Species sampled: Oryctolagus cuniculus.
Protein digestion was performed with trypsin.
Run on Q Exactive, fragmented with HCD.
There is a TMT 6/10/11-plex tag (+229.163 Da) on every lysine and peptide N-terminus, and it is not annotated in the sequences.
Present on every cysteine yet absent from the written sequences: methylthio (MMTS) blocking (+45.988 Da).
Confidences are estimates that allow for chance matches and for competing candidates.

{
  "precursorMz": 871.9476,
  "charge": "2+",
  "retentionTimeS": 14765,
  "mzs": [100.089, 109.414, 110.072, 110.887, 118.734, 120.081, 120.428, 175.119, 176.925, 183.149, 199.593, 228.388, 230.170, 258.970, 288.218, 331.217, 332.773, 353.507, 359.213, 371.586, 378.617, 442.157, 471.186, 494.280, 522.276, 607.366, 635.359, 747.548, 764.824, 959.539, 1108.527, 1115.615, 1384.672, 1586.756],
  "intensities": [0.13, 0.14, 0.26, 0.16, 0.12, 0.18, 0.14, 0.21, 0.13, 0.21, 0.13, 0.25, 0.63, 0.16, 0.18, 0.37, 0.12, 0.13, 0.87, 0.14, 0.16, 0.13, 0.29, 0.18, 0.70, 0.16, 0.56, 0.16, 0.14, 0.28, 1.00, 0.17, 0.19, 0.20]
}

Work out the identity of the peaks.
- y1, 175.119
- y3, 471.186
- y10, 1108.527
- y12, 1384.672
- b1, 359.213
- b2, 522.276
- b3, 635.359
- b7, 959.539
- a1, 331.217
- a2, 494.280
- a3, 607.366
- F immonium, 120.081
- tag ion, 230.170

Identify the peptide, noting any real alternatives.
EYLPIGGLAEFCR (very strong)

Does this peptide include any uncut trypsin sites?
No, none.

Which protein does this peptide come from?
Aspartate aminotransferase, mitochondrial (GOT2, P12345), residues 95 to 107 (not unique: other genes encoding it, 2).